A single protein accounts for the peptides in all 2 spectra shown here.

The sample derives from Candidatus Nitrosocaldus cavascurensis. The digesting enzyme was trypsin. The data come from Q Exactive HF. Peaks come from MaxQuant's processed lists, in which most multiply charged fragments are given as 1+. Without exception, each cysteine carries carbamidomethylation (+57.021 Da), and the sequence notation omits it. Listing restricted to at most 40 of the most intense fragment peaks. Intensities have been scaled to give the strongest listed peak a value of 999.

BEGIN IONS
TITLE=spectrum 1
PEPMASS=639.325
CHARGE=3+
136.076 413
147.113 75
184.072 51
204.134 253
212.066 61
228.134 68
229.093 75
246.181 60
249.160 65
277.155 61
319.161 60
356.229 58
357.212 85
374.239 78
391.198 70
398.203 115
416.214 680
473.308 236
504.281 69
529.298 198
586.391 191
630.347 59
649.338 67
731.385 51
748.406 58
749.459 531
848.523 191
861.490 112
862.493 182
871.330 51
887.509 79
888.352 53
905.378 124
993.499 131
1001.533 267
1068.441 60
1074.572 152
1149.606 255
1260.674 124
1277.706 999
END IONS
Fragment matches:
y_1 147.113
y_2 246.181
y_3 374.239
y_4 473.308
y_5 586.391
y_6 749.459
y_7 848.523
b_2 229.093
b_8 905.378
b_9 1068.441
y_3-H2O 356.229
y_3-NH3 357.212
b_2-NH3 212.066
b_8-NH3 888.352
internal-YIVQ 504.281
imm(Y) 136.076
Best hit: NNTNKAM(+15.99)DYVYIVQVK
Probability correct: 0.99
Other candidates: nothing close

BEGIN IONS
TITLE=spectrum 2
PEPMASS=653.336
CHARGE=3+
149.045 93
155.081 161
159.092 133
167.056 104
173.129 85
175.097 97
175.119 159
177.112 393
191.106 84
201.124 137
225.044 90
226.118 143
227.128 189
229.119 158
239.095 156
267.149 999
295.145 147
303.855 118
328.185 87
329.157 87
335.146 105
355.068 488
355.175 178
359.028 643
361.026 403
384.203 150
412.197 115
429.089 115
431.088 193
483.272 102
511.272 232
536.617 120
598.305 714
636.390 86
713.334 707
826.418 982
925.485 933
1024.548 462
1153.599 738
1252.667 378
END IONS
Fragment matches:
y_1 175.119
y_4 511.272
y_5 598.305
y_6 713.334
y_7 826.418
y_8 925.485
y_9 1024.548
y_10 1153.599
y_11 1252.667
b_2 295.145
a_2 267.149
internal-GP 155.081
internal-VE-CO 201.124
internal-GPA 226.118
internal-VE 229.119
internal-VEV 328.185
internal-PAW 355.175
internal-GPAW 412.197
imm(W) 159.092
Best hit: FFGPAWVEVVIDSAQHR
Probability correct: 0.99
Other candidates: nothing close

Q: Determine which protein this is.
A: Putative Surface associated S-layer protein (NCAV_0187, A0A2K5AP30).

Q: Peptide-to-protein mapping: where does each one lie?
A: FFGPAWVEVVIDSAQHR (60-76), NNTNKAMDYVYIVQVK (1164-1179).

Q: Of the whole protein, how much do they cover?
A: Sequence coverage is 3% (33 of 1242 residues).